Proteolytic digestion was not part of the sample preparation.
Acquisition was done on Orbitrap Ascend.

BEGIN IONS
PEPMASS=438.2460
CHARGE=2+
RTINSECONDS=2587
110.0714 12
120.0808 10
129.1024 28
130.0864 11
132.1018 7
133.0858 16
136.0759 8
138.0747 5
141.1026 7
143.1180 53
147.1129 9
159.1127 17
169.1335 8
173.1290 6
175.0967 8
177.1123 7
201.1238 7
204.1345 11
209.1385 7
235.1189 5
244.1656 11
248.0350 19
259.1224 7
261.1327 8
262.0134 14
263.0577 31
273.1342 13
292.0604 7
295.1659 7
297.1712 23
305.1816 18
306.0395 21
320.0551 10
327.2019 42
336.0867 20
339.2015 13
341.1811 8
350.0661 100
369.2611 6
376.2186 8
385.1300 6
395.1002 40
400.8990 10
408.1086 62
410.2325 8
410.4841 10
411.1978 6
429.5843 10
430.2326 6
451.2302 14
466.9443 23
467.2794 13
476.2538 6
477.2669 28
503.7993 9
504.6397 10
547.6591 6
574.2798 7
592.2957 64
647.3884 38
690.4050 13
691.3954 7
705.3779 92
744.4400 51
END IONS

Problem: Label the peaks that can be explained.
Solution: 129.1024 y1-H2O, 130.0864 y1-NH3, 143.1180 a2, 147.1129 y1, 204.1345 y2, 305.1816 y3, 376.2186 y4, 477.2669 y5, 574.2798 y6-H2O, 592.2957 y6, 705.3779 y7

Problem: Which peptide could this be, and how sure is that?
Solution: GIIDTATGK (99%)

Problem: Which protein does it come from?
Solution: Microtubule-actin cross-linking factor 1, isoforms 1/2/3/4/5 (MACF1, Q9UPN3), residues 2697 to 2705.

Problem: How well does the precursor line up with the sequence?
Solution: Using the theoretical m/z of 438.2453, one obtains an error of +1.7 ppm.

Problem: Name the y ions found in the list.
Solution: y1, y2, y3, y4, y5, y6 and y7.